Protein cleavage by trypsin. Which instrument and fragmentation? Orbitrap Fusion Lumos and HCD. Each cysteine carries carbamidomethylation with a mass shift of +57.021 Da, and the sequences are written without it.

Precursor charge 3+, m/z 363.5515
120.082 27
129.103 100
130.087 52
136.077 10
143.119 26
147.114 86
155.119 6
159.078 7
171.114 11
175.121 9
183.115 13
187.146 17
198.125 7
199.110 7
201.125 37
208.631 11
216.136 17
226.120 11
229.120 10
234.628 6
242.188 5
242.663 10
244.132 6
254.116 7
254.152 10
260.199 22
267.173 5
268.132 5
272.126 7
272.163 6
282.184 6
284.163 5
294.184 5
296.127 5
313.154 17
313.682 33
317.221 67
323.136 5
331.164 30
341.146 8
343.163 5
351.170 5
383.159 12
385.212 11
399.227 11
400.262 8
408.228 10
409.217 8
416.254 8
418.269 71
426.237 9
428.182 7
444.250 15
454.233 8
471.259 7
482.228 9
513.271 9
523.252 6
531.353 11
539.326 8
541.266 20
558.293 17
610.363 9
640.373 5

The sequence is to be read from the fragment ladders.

At charge 3+, a precursor m/z of 363.5515 gives a neutral mass of 1087.633 Da.

Beginning at water plus a proton (19.018), read the y ions from the C-terminus:
y1 147.114: +128.096 = K
y2 260.199: +113.085 = L/I
y3 317.221: +57.022 = G
y4 418.269: +101.048 = T
y5 531.353: +113.084 = L/I
Step from the last y ion to MH+: 557.29 = a stretch that the mass alone does not identify

b ions in order from the N-terminus, measured from a proton (1.007):
b2 216.136: +215.129 = possibly K + S (order not shown)
b3 331.164: +115.028 = D
b4 444.250: +113.086 = L/I
b5 558.293: +114.043 = N

These steps get as far as <gap 215.129>DLNLTGLK, leaving the gaps open. I and L are not distinguished.

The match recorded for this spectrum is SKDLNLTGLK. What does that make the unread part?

SK weighs 215.127, for the gap of 215.129.
Total: 1087.624 Da calculated, 1087.633 Da from the precursor.

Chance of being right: 99%
Peak assignments:
* 147.114 = y1
* 260.199 = y2
* 317.221 = y3
* 418.269 = y4
* 531.353 = y5
* 216.136 = b2
* 331.164 = b3
* 444.250 = b4
* 558.293 = b5
* 129.103 = y1-H2O
* 130.087 = y1-NH3
* 242.188 = y2-H2O
* 400.262 = y4-H2O
* 201.125 = y4-NH3++
* 198.125 = b2-H2O
* 199.110 = b2-NH3
* 313.154 = b3-H2O
* 426.237 = b4-H2O
* 541.266 = b5-NH3
* 416.254 = a4
* 143.119 = internal GL-CO
* 159.078 = internal TG
* 171.114 = internal GL
* 229.120 = internal DL
* 244.132 = internal KD
* 254.152 = internal LTG-H2O
* 272.163 = internal LTG
* 343.163 = internal DLN
* 471.259 = internal KDLN